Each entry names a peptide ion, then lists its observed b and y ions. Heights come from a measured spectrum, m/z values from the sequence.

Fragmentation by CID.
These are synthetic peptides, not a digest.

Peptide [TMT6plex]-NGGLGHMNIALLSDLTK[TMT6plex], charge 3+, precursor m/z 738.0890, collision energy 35
#1 (811.930, 100) [b14 2+]
#2 (654.358, 84) [b11 2+]
#3 (597.816, 73) [b10 2+]
#4 (792.466, 70) [y5]
#5 (868.472, 69) [b15 2+]
#6 (477.323, 53) [y2]
#7 (918.996, 47) [b16 2+]
#8 (710.900, 46) [b12 2+]
#9 (505.756, 42) [b8 2+]
#10 (562.298, 39) [b9 2+]
#11 (905.551, 37) [y6]
#12 (705.434, 32) [y4]
#13 (590.407, 30) [y3]
#14 (376.276, 26) [y1]
#15 (1018.635, 16) [y7]
#16 (1089.672, 15) [y8]
#17 (906.516, 13) [y15 2+]
#18 (754.416, 12) [b13 2+]
#19 (383.214, 9) [b6 2+]
#20 (448.734, 6) [b7 2+]
#21 (765.421, 6) [b6]
#22 (896.461, 6) [b7]
#23 (628.362, 5) [b5]
#24 (571.340, 3) [b4]
#25 (1123.588, 3) [b9]
#26 (1010.504, 2) [b8]
#27 (1194.625, 2) [b10]
#28 (1202.756, 2) [y9]
#29 (1316.799, 2) [y10]
#30 (1307.709, 1) [b11]

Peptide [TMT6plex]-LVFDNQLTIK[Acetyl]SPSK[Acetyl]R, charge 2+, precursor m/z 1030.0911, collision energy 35
#1 (704.418, 100) [b4]
#2 (1355.764, 75) [y11]
#3 (786.447, 50) [y6]
#4 (616.341, 42) [y5]
#5 (1000.579, 30) [y8]
#6 (442.323, 26) [b2]
#7 (1059.604, 23) [b7]
#8 (946.520, 22) [b6]
#9 (899.531, 21) [y7]
#10 (1113.663, 21) [y9]
#11 (1617.859, 21) [y13]
#12 (529.309, 17) [y4]
#13 (1716.928, 17) [y14]
#14 (589.391, 16) [b3]
#15 (1470.791, 16) [y12]
#16 (343.254, 15) [b1]
#17 (1273.735, 15) [b9]
#18 (1530.873, 15) [b11]
#19 (1160.651, 10) [b8]
#20 (818.461, 9) [b5]
#21 (1241.721, 9) [y10]
#22 (1443.841, 9) [b10]
#23 (943.035, 4) [b14 2+]
#24 (1885.063, 4) [b14]
#25 (432.257, 3) [y3]
#26 (857.982, 3) [b13 2+]
#27 (735.899, 2) [y12 2+]
#28 (1714.958, 1) [b13]

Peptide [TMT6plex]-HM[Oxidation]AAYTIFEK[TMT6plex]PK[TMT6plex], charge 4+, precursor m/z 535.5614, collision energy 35
#1 (553.852, 100) [y5 2+]
#2 (660.918, 43) [y7 2+]
#3 (473.328, 42) [y2]
#4 (742.450, 36) [y8 2+]
#5 (610.394, 33) [y6 2+]
#6 (556.306, 32) [b10 3+]
#7 (480.318, 27) [y4 2+]
#8 (460.729, 20) [b6 2+]
#9 (517.271, 20) [b7 2+]
#10 (328.673, 19) [b4 2+]
#11 (293.154, 17) [b3 2+]
#12 (415.797, 16) [y3 2+]
#13 (656.339, 15) [b4]
#14 (376.276, 13) [y1]
#15 (410.205, 13) [b5 2+]
#16 (655.326, 12) [b9 2+]
#17 (591.672, 9) [y11 3+]
#18 (257.636, 7) [b2 2+]
#19 (777.968, 6) [y9 2+]
#20 (514.265, 5) [b2]
#21 (590.805, 5) [b8 2+]
#22 (367.229, 4) [b1]
#23 (495.302, 4) [y8 3+]
#24 (819.402, 4) [b5]
#25 (237.168, 3) [y2 2+]
#26 (369.571, 3) [y5 3+]
#27 (920.450, 3) [b6]
#28 (407.265, 2) [y6 3+]
#29 (440.948, 2) [y7 3+]
#30 (585.302, 2) [b3]
#31 (588.657, 2) [b11 3+]
#32 (833.955, 2) [b10 2+]
#33 (277.534, 1) [y3 3+]
#34 (542.660, 1) [y10 3+]
#35 (1033.534, 1) [b7]

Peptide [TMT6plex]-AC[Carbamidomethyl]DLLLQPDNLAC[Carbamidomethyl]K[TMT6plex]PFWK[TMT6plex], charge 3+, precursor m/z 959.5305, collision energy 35
#1 (915.517, 100) [b6]
#2 (917.508, 86) [y11 2+]
#3 (811.468, 76) [y9 2+]
#4 (1043.576, 55) [b7]
#5 (806.476, 48) [y4]
#6 (576.265, 38) [b3]
#7 (802.433, 34) [b5]
#8 (376.276, 24) [y1]
#9 (1036.058, 24) [b14 2+]
#10 (1151.163, 24) [y15 2+]
#11 (662.386, 21) [y6 2+]
#12 (1255.655, 21) [b9]
#13 (697.905, 17) [y7 2+]
#14 (1323.765, 17) [y6]
#15 (689.349, 14) [b4]
#16 (981.537, 14) [y12 2+]
#17 (754.447, 10) [y8 2+]
#18 (1038.079, 10) [y13 2+]
#19 (1251.158, 10) [b17 2+]
#20 (1834.009, 10) [y11]
#21 (301.207, 7) [b1]
#22 (562.355, 7) [y2]
#23 (1158.118, 7) [b16 2+]
#24 (1163.734, 7) [y5]
#25 (1208.677, 7) [y16 2+]
#26 (1394.802, 7) [y7]
#27 (461.238, 3) [b2]
#28 (582.371, 3) [y5 2+]
#29 (709.423, 3) [y3]
#30 (1084.584, 3) [b15 2+]
#31 (1094.621, 3) [y14 2+]
#32 (1288.692, 3) [y17 2+]
#33 (1369.698, 3) [b10]

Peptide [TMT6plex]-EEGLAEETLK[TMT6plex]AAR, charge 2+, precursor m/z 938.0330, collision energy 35
#1 (858.441, 100) [b6]
#2 (1387.811, 87) [y11]
#3 (888.583, 84) [y6]
#4 (1217.705, 83) [y9]
#5 (1017.625, 74) [y7]
#6 (694.409, 67) [y11 2+]
#7 (758.930, 67) [y12 2+]
#8 (488.255, 65) [b2]
#9 (658.361, 65) [b4]
#10 (850.977, 65) [b12 2+]
#11 (545.277, 60) [b3]
#12 (1146.668, 57) [y8]
#13 (987.483, 54) [b7]
#14 (729.398, 53) [b5]
#15 (779.940, 53) [b10 2+]
#16 (815.459, 45) [b11 2+]
#17 (359.213, 43) [b1]
#18 (1516.853, 38) [y12]
#19 (1700.947, 31) [b12]
#20 (674.451, 23) [y4]
#21 (787.535, 21) [y5]
#22 (1330.789, 18) [y10]
#23 (1558.873, 16) [b10]
#24 (1088.531, 15) [b8]
#25 (1201.615, 15) [b9]
#26 (1629.910, 11) [b11]
#27 (609.356, 5) [y9 2+]
#28 (665.898, 5) [y10 2+]
#29 (573.838, 4) [y8 2+]
#30 (317.193, 3) [y3]
#31 (444.795, 3) [y6 2+]
#32 (509.316, 3) [y7 2+]